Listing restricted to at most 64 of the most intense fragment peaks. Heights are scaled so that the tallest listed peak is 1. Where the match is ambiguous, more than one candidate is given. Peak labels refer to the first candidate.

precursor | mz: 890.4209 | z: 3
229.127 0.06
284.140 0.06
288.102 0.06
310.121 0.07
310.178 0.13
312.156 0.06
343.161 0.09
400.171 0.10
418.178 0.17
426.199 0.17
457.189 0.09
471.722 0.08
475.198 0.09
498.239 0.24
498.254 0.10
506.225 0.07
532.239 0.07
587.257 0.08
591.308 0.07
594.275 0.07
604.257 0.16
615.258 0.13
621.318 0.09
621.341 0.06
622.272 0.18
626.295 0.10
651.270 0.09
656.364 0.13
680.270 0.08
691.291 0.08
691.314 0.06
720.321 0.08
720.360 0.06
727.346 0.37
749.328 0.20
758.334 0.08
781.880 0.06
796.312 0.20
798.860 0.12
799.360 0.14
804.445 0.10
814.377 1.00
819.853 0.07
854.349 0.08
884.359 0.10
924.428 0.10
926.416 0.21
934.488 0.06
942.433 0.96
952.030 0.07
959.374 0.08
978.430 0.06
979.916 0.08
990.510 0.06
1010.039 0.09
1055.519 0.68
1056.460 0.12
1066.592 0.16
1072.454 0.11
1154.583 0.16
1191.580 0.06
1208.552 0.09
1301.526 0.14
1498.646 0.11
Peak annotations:
310.18 → y2+
343.16 → int(IND)
400.17 → b5-H2O+
418.18 → b5+
457.19 → b6-H2O+
471.72 → y8++
475.20 → b6+
498.24 → y4+
506.23 → int(YIND)
594.28 → a7+
604.26 → b7-H2O+
622.27 → b7+
626.30 → y5+
727.35 → y6+
796.31 → b8+
814.38 → y7+
924.43 → y8-H2O+
942.43 → y8+
959.37 → b9+
1055.52 → y9+
1072.45 → b10+
1154.58 → y10+
1301.53 → b12+
1498.65 → b14-NH3+
Candidates, best first:
* SAMGAGFC(+71.04)YINDLTVIQSTQGMYK (99%)
Modified residues: propionamide on C8 | Molecular formula: C116H181N29O37S3 | Calculated mass: 2668.2335 Da | Precursor error: +2.7 ppm | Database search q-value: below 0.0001 | Source protein: Glucose 1,6-bisphosphate synthase (PGM2L1, Q6PCE3) | Residues: 74-97 | Order not fixed by the main ion series: S1-A5, N11-D12, L13-T14, G21-M22, Y23-K24

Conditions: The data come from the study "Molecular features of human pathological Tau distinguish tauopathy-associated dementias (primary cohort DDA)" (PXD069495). The sample comes from Homo sapiens. Recorded for this sample: material: cerebral cortex; clinical group: Alzheimer disease; extract: sarkosyl-insoluble fraction. Digestion protease: trypsin. Tandem mass spectra were obtained on timsTOF Pro.